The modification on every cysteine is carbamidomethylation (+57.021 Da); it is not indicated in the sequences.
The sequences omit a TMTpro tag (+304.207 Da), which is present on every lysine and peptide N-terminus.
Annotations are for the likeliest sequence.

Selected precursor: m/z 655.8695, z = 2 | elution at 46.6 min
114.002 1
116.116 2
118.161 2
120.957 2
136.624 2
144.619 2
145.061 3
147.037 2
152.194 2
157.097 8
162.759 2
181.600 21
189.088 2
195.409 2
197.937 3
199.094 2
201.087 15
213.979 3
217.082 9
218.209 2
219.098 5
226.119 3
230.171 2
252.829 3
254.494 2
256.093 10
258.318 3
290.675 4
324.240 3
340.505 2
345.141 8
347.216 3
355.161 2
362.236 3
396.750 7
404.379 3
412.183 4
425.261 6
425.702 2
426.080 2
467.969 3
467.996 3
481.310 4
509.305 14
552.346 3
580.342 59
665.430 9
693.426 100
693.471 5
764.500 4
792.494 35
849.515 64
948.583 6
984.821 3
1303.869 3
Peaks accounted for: 219.10 is y2 | 362.24 is b1 | 509.31 is b2 | 580.34 is b3 | 693.43 is b4 | 792.49 is b5 | 849.52 is b6 | 948.58 is b7 | 201.09 is y2-H2O | 345.14 is y4-H2O | 481.31 is a2 | 552.35 is a3 | 665.43 is a4 | 764.50 is a5 | 145.06 is internal-GS | 157.10 is internal-VG | 189.09 is internal-SE-CO | 217.08 is internal-SE
Ranking:
- GFALVGVGSEA (confidence 99%)
Mods: only the fixed ones | Calculated monoisotopic mass: 1309.7203 Da | Precursor mass error: +3.2 ppm | Explained intensity: 74% | Bond coverage: 8 of 10 | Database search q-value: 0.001 | Protein: Cleavage and polyadenylation specificity factor subunit 6 (Cpsf6, Q6NVF9) | Residues: 125-135 | Neutral mass: 1309.724 Da | Order not shown by the fragments: G8-S9, E10-A11

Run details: Taxon: Mus musculus. Sample details: multiplex: pooled TMTpro-16plex channels of mixed experimental conditions. The peptides result from digestion with trypsin. Instrument = Orbitrap Eclipse; fragmentation = HCD.